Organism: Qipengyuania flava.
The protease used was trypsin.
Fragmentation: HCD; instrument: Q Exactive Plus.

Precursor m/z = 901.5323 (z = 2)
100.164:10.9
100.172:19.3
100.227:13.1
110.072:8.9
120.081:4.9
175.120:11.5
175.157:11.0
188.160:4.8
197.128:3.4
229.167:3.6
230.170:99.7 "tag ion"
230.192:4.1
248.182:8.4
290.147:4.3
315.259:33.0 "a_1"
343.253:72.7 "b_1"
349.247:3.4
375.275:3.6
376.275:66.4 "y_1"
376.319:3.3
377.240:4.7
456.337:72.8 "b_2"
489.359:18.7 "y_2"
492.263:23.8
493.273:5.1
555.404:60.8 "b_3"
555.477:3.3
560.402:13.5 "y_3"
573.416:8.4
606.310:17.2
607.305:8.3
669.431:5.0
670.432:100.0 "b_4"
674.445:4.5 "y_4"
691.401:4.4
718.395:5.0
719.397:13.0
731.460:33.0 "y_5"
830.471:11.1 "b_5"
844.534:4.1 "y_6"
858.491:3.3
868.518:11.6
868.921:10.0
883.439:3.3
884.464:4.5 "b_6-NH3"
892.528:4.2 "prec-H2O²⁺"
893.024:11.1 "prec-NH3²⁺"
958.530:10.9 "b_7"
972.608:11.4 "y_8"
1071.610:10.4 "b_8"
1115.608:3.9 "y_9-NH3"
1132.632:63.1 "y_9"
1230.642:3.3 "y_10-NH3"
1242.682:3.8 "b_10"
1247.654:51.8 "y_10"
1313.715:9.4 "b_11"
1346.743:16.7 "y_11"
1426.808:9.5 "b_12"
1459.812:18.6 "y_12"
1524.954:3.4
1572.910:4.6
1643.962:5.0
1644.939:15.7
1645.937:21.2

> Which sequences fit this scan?
(+229.16)-ILVN(+0.98)C(+57.02)AGIGNAIK(+229.16), very strong

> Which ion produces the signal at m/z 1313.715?
Assignment for m/z 1313.715: b_11, i.e. the first 11 residues (ILVNCAGIGNA), charge 1+.